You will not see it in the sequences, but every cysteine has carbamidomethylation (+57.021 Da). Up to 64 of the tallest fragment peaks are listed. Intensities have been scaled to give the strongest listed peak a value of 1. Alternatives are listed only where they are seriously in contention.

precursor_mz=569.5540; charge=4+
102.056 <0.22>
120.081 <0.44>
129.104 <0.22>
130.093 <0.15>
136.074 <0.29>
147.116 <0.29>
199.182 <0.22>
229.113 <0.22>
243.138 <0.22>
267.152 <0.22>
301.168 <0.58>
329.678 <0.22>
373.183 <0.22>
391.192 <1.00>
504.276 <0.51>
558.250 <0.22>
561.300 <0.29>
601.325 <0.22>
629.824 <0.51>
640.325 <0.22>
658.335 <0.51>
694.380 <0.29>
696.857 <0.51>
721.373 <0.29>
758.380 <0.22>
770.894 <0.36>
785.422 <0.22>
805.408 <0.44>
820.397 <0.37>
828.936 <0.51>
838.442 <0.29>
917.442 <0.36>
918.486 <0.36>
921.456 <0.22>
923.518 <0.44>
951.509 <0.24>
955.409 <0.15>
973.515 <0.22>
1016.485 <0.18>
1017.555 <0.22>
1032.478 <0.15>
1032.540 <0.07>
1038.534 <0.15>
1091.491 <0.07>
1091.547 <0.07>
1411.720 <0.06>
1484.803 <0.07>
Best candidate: LGDKYIDLVNKVSGDGPISER
Conf.: 99%
Elemental formula: C99H163N27O34
Theoretical neutral mass: 2274.1856 Da
Precursor error: +0.6 ppm
Explained intensity: 46%
Bonds covered: 10 of 20
Precursor neutral mass: 2274.187 Da
Explained peaks:
- 391.192: y3
- 504.276: y4
- 601.325: y5
- 301.168: y5++
- 329.678: y6++
- 917.442: y9
- 1016.485: y10
- 629.824: y12++
- 721.373: y20+++
- 805.408: b7
- 918.486: b8
- 1017.555: b9
- 373.183: y3-H2O
- 1484.803: b14-H2O
- 828.936: b16-H2O++
- 102.056: imm. E
- 136.074: imm. Y

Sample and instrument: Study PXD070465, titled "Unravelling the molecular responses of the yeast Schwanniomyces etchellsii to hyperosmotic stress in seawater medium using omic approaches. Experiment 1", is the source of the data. Sample details: organism: Schwanniomyces etchellsii; strain: CECT 11406; material: yeast cells. The digestion used trypsin. These spectra were measured on TripleTOF 6600+.